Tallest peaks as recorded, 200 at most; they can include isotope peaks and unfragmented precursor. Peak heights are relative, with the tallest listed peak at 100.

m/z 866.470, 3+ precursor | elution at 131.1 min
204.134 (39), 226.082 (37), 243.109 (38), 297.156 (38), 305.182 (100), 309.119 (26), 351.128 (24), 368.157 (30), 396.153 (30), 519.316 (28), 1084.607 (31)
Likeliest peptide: QNTSPAQVVADVDRLVSNLATLTGK (confidence 60%) / something unlisted (confidence 40%)
Annotated peaks:
y3	305.182
y2	204.134
b2	243.109
internal-PAQ	297.156
b2-NH3	226.082
y5	519.316

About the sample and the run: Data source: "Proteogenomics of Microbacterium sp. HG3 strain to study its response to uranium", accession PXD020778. The analysed material came from Microbacterium sp. The sample: strain: HG3. The protein sample was treated with trypsin for digestion. Instrument: Q Exactive HF.